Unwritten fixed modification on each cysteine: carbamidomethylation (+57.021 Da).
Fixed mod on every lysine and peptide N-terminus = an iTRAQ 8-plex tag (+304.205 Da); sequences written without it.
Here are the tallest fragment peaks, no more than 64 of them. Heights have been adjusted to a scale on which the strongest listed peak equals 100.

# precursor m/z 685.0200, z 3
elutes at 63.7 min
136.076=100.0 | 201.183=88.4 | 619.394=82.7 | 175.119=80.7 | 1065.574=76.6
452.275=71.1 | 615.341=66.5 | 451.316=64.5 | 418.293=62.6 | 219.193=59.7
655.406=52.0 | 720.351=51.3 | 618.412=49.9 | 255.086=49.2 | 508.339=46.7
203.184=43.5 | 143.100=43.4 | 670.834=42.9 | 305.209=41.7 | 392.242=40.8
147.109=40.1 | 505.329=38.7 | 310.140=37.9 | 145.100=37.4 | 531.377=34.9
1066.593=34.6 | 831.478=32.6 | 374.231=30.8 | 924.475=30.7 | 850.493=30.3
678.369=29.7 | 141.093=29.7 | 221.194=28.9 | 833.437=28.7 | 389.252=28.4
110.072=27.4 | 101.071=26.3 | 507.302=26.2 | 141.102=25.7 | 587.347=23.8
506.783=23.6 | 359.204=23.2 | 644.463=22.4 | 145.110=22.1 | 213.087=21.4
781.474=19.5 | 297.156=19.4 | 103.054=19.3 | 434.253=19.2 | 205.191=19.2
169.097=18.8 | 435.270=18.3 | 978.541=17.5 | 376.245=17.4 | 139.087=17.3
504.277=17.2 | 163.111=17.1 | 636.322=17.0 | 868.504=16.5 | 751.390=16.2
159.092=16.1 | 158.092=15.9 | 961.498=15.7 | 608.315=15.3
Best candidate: FYPPDPAQLSEDITR
Estimated confidence: almost certain, 99%
Close rivals: none close
Formula: C86[13C]7H141N22[15N]O29; Calculated mass: 2052.0471 Da; Precursor error: -4.3 ppm; Bonds covered: 9 of 14; From protein: Band 4.1-like protein 3 (EPB41L3, Q9Y2J2); Location: 188-202; Measured neutral mass: 2052.038 Da; Order not shown by the fragments: P3-D5, P6-A7, S10-E11, I13-T14
Peak labels:
  101.071 imm. Q
  136.076 imm. Y
  158.092 y1-17
  175.119 y1
  297.156 internal PAQ
  310.140 internal PPD
  389.252 y3
  452.275 b1
  504.277 y4
  587.347 a2
  615.341 b2
  720.351 y6
  833.437 y7
  924.475 b5
  961.498 y8

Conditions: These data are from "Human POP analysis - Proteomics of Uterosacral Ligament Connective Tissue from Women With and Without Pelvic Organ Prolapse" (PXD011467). The biological material was derived from Homo sapiens. Sample conditions: material: uterosacral ligament connective tissue. The sample was digested using trypsin. The peptides were measured on Q Exactive.